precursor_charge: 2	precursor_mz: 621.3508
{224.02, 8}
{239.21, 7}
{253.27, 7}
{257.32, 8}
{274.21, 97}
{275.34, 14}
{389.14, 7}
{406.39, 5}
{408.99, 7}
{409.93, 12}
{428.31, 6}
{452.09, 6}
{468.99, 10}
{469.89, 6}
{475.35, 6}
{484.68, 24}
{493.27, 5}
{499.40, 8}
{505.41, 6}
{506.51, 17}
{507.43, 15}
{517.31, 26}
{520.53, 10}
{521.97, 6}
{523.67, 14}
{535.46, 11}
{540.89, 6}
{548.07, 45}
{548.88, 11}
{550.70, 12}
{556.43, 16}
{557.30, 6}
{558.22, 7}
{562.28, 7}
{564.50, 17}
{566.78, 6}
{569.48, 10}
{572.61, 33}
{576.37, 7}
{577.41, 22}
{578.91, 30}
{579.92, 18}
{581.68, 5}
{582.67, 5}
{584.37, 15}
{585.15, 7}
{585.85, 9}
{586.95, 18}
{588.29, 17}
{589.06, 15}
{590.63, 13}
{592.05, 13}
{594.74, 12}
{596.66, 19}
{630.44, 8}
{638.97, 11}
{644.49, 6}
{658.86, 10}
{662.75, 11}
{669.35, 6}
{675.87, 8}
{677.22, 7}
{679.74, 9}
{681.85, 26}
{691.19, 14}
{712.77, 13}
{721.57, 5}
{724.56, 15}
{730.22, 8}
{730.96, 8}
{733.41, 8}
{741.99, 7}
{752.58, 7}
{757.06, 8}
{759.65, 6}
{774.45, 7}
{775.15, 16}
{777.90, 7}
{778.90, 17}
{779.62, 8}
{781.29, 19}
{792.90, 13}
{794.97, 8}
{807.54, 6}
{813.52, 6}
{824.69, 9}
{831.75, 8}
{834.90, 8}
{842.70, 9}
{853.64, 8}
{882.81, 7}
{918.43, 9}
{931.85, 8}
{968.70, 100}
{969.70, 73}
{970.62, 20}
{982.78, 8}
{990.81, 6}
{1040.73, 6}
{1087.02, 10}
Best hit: LAGVEQRVDVR - very likely
PTMs: none; Theoretical neutral mass: 1240.6888 Da; Mass error: -1.4 ppm; Intensity explained: 22%; Cleavages seen: 3 of 10; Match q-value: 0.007; Order taken from the database: L1-Q6, R7-V8, V10-R11
Peaks accounted for: {"224.02": "b3-H2O", "274.21": "y2", "389.14": "y3", "644.49": "y5", "853.64": "b8", "968.70": "b9", "969.70": "b9 iso1"}

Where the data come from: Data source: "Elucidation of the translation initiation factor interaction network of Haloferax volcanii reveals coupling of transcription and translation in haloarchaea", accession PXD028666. The sample material stems from Haloferax volcanii. Experimental condition: material: cytoplasmic extract, nickel affinity eluate; extract: His6-tag co-affinity isolation, tryptic digest. Proteolysis: trypsin. Instrument: LTQ Orbitrap Velos; fragmentation: CID. Fragment m/z values are accurate only to about 0.5.